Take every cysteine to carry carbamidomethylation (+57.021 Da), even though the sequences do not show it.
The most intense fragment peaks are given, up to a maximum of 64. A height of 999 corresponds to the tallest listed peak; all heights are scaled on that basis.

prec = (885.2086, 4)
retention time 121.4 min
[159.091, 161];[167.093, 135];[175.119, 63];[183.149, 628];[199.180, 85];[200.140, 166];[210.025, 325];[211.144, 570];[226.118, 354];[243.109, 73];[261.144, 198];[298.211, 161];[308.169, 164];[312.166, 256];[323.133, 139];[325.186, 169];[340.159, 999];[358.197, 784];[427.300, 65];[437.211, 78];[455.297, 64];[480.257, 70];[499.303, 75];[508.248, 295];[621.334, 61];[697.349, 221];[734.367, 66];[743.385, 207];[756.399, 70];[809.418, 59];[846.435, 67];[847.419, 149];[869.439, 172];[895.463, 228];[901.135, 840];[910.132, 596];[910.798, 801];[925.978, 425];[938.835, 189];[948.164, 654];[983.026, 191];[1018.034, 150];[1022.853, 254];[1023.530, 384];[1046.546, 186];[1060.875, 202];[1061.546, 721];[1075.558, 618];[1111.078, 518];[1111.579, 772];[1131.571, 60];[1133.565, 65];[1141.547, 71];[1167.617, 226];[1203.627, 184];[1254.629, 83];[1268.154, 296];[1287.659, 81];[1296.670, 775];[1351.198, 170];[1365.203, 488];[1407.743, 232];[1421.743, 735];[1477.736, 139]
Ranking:
- KVNIQCPIECLRPELLADALAEGHIPQNPLE (confident, 99%)
Elemental formula: C154H253N43O48S2
Theoretical neutral mass: 3536.8120 Da
Mass error: -1.9 ppm
Backbone bonds with an ion: 15 of 30
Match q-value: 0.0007
Neutral mass: 3536.805 Da
Stretches of unproven order: K1-I4, Q5-C6, P7-R12, P13-E14, L16-A17, E22-H24, P26-Q27, L30-E31
Fragment assignments:
  211.144 b2-NH3
  261.144 y2
  298.211 internal LLA
  308.169 internal GHI
  325.186 b3-NH3
  340.159 internal PQN
  358.197 y3
  427.300 a4
  437.211 internal EGHI
  455.297 b4
  697.349 y6
  743.385 b6
  756.399 b12 2+
  869.439 b14 2+
  910.132 b24 3+
  925.978 b15 2+
  1018.034 b17 2+
  1022.853 b27 3+
  1060.875 b28 3+
  1075.558 b18 2+
  1111.078 b19 2+
  1111.579 b19 2+ isotope
  1133.565 y10
  1167.617 b20 2+
  1287.659 b23-NH3 2+

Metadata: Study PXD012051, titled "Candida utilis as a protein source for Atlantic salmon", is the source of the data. The sample comes from Salmo salar. Sample details: material: blood plasma. Digestion was done with trypsin. Instrument of acquisition: Q Exactive.